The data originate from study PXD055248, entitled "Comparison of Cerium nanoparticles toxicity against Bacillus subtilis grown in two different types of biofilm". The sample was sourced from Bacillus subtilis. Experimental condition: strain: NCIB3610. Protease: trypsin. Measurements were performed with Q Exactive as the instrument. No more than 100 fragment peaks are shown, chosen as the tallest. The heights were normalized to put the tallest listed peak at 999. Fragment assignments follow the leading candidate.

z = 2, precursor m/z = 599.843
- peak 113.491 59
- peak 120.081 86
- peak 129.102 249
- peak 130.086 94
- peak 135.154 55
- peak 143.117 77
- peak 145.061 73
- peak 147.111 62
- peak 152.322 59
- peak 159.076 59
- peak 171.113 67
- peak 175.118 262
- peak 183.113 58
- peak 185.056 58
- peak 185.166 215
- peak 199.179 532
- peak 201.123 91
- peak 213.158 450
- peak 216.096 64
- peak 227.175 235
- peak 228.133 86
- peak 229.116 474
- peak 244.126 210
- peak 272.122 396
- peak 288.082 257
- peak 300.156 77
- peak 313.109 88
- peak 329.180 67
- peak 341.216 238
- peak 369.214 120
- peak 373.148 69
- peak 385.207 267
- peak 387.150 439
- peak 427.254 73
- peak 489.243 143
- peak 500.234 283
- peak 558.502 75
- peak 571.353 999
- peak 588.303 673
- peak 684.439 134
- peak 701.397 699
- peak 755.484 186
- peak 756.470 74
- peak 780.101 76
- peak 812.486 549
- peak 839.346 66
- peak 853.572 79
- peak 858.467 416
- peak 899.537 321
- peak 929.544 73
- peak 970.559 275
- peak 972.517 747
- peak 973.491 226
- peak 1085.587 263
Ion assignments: 175.118 -> y1, 571.353 -> y5, 684.439 -> y6, 755.484 -> y7, 812.486 -> y8, 899.537 -> y9, 970.559 -> y10, 1085.587 -> y11, 229.116 -> b2, 300.156 -> b3, 201.123 -> a2, 216.096 -> internal ASG, 329.180 -> internal SGAL
Ranking: {"LN[+0.9840]ASGALPVLSR": "99%"}
Chemical formula: C52H91N15O17 | Calculated monoisotopic mass: 1197.6717 Da | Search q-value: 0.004 | Order not shown by the fragments: P8-S11